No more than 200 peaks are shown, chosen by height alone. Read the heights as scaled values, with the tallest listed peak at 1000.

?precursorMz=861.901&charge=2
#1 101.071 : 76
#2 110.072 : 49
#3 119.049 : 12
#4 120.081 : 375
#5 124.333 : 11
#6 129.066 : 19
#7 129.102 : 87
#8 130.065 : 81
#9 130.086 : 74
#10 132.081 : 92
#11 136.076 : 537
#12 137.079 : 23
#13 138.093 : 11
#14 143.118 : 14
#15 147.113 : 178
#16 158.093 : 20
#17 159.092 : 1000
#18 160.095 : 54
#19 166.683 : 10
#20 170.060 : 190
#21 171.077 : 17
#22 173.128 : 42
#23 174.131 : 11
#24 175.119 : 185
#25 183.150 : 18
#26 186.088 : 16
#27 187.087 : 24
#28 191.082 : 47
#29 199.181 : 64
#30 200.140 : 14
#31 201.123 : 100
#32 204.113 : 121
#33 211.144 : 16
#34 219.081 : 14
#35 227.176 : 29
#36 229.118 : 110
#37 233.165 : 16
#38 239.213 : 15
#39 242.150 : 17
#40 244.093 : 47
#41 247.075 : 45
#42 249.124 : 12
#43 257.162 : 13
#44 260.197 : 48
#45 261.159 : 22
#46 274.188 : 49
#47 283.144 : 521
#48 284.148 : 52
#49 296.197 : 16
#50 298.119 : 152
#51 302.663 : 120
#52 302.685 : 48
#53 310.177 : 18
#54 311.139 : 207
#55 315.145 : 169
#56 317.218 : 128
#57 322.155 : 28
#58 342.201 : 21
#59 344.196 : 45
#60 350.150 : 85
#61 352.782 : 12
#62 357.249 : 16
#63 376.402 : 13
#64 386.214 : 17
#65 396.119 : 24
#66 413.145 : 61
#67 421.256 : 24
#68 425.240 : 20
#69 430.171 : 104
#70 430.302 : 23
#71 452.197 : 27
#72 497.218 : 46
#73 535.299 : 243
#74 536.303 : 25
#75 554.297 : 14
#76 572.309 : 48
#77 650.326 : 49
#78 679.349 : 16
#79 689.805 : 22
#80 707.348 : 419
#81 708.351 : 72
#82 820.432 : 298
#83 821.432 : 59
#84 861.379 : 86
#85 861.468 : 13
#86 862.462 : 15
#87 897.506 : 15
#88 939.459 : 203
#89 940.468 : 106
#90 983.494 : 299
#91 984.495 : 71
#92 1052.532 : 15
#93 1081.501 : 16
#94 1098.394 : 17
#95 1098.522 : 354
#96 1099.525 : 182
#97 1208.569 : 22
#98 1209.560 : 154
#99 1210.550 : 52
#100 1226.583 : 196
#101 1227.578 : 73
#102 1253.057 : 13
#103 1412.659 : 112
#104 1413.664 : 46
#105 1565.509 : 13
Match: FYWQDYLGDNFVR, 99%
Modifications: none
Calculated mass: 1721.7838 Da
Explained intensity: 67%
Backbone bonds with an ion: 11 of 12
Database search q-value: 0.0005
Neutral mass: 1721.787 Da
Identified fragments: 175.119 is y1+, 274.188 is y2+, 421.256 is y3+, 535.299 is y4+, 650.326 is y5+, 707.348 is y6+, 820.432 is y7+, 983.494 is y8+, 1098.522 is y9+, 1226.583 is y10+, 1412.659 is y11+, 311.139 is b2+, 497.218 is b3+, 158.093 is y1-NH3+, 257.162 is y2-NH3+, 1081.501 is y9-NH3+, 1208.569 is y10-H2O+, 1209.560 is y10-NH3+, 283.144 is a2+, 244.093 is internal-QD, 315.145 is internal-WQ, 322.155 is internal-YW-CO, 350.150 is internal-YW, 430.171 is internal-WQD, 101.071 is imm. Q, 120.081 is imm. F, 136.076 is imm. Y, 159.092 is imm. W, 137.079 is imm. Y iso1, 160.095 is imm. W iso1, 284.148 is a2+ iso1, 536.303 is y4+ iso1, 708.351 is y6+ iso1, 821.432 is y7+ iso1, 984.495 is y8+ iso1, 1099.525 is y9+ iso1, 1227.578 is y10+ iso1, 1413.664 is y11+ iso1

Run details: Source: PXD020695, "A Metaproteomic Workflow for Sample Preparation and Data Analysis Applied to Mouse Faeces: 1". The sample was digested using trypsin. Spectra were acquired by HCD fragmentation; the instrument was Q Exactive HF.